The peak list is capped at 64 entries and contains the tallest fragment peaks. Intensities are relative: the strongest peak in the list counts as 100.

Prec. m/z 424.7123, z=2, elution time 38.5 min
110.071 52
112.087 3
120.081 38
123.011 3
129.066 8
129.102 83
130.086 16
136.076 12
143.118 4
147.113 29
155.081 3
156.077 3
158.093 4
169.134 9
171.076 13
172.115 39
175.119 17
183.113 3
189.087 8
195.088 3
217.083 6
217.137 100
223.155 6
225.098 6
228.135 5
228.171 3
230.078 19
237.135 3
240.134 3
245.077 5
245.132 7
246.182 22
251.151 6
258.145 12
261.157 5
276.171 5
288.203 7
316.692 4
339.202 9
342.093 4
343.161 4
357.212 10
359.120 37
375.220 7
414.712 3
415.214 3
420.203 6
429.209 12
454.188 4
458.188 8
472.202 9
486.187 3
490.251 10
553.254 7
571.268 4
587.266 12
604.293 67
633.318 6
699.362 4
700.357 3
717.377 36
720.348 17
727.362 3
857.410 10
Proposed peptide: MINDEVK (prob. 0.99)
Error: -1.1 ppm
Share of listed intensity explained: 53%
Stretches of unproven order: none
Fragment matches: 129.102 is y1-18 | 130.086 is y1-17 | 147.113 is y1 | 217.137 is a2 | 228.171 is y2-18 | 245.132 is b2 | 246.182 is y2 | 343.161 is internal IND | 357.212 is y3-18 | 359.120 is internal NDE | 375.220 is y3 | 458.188 is internal NDEV | 472.202 is internal INDE | 490.251 is y4 | 587.266 is y5-17 | 604.293 is y5 | 699.362 is y6-18 | 700.357 is y6-17 | 717.377 is y6

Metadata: Digestion enzyme: trypsin. Spectra from Orbitrap Exploris 480, fragmentation method HCD.